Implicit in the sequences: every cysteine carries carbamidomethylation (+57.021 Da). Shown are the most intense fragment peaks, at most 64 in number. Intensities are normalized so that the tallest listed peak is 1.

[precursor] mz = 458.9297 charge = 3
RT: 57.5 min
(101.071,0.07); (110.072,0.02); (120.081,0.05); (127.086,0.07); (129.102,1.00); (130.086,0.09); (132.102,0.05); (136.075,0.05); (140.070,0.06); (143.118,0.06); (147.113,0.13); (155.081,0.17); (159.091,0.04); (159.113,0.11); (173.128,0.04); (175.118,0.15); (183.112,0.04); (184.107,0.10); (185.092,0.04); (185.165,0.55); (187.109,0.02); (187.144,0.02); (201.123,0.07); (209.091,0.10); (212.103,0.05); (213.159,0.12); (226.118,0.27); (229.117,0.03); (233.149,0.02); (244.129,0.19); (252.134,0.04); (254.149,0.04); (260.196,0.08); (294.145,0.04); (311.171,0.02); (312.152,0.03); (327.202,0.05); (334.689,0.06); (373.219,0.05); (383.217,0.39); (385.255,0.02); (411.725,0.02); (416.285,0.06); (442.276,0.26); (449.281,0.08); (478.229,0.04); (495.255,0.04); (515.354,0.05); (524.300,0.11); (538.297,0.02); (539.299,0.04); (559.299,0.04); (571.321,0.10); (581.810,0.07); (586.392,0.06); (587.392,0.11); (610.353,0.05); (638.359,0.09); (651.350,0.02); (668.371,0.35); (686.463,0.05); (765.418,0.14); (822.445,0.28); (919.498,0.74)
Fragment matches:
175.118  y1+
385.255  y3+
442.276  y4+
571.321  y5+
668.371  y6+
334.689  y6++
765.418  y7+
383.217  y7++
822.445  y8+
411.725  y8++
919.498  y9+
524.300  y10++
581.810  y11++
638.359  y12++
213.159  b2+
610.353  b6+
651.350  y6-NH3+
185.165  a2+
127.086  internal PG-CO
155.081  internal PG
201.123  internal LD-CO
229.117  internal LD
244.129  internal DK
252.134  internal PGP
478.229  internal PGPPE
Sequence: VLDKPGPPEGPLR 99%
Molecular formula: C62H103N17O18 | Calculated monoisotopic mass: 1373.7667 Da | Mass error: +0.4 ppm | Bonds covered: 11 of 12 | Taxon: Danio rerio | Order not shown by the fragments: P11-L12

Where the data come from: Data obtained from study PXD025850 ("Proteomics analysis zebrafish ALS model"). The sample derives from Danio rerio. Recorded for this sample: material: whole larvae; time: 6 days post fertilization. Cleaved with trypsin. Measurements were performed with Q Exactive as the instrument.